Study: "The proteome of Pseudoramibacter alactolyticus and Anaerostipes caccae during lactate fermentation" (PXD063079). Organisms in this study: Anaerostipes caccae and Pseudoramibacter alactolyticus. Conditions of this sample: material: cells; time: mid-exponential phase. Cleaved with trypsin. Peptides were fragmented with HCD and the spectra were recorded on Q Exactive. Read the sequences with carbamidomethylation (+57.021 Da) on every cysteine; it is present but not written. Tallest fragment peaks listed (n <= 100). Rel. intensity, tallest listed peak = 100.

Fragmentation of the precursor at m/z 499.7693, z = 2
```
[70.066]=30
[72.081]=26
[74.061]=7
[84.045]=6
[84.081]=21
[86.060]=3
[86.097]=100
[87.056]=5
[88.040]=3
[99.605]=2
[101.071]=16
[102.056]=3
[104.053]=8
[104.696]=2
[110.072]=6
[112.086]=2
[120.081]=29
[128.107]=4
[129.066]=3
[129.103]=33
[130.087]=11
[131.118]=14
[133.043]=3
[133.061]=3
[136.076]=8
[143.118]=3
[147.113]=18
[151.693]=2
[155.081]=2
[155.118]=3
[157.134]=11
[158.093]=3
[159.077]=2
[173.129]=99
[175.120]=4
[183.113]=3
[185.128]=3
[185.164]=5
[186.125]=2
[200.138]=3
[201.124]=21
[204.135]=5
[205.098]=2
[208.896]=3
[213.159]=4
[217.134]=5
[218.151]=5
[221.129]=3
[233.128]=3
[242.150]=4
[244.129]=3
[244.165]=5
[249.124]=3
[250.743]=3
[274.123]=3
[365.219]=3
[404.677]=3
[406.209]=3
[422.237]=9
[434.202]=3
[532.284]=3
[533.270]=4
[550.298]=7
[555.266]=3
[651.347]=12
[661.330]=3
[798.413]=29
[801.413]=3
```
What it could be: {"TVFTQGFAK": 0.99}
Mods: none; Molecular formula: C47H71N11O13; Error: +0.8 ppm; Intensity explained: 56%; Backbone bonds with an ion: 7 of 8; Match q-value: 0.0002; From protein: tRNA threonylcarbamoyladenosine biosynthesis protein TsaE (ANACAC_03271, B0MH34); Location: 44-52; Measured neutral mass: 997.524 Da; Order taken from the database: T1-V2
Ion assignments:
- imm. V, 72.081
- a1, 74.061
- imm. Q-NH3, 84.045
- imm. K-NH3, 84.081
- imm. Q, 101.071
- imm. F, 120.081
- y1-H2O, 129.103
- y1-NH3, 130.087
- y1, 147.113
- a2, 173.129
- b2-H2O, 183.113
- y2-H2O, 200.138
- b2, 201.124
- internal GF, 205.098
- y2, 218.151
- internal FT-CO, 221.129
- internal FT, 249.124
- y3, 365.219
- y4, 422.237
- internal FTQG, 434.202
- y5-NH3, 533.270
- y5, 550.298
- y6, 651.347
- y7, 798.413